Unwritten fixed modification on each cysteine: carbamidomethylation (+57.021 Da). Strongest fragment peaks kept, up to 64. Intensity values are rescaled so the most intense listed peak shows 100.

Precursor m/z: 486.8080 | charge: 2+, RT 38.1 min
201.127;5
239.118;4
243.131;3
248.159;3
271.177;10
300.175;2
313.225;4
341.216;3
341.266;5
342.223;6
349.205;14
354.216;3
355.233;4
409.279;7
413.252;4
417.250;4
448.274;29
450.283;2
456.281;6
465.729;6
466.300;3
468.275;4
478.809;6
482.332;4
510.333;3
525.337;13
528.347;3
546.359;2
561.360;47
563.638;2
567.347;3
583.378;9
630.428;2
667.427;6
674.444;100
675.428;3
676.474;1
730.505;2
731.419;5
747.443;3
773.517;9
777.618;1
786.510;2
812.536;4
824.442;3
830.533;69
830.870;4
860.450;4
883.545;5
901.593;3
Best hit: AAGVIIVTTK, confident
Modified residues: none | Explained intensity: 65% | Source protein: TonB-linked outer membrane protein, SusC/RagA family (SAMN05444388_101374, A0A1M5GE35) | Termini: one end was not made by the enzyme
Fragment assignments: 248.16 is y2, 349.21 is y3, 448.27 is y4, 561.36 is y5, 674.44 is y6, 773.52 is y7, 830.53 is y8, 525.34 is b6, 883.55 is y9-H2O, 341.22 is internal-AGVI

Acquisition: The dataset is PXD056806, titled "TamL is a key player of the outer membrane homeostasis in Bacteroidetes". The biological material was derived from Flavobacterium johnsoniae. The sample: medium: CYE medium. Digestion enzyme: trypsin. Recorded on timsTOF Pro.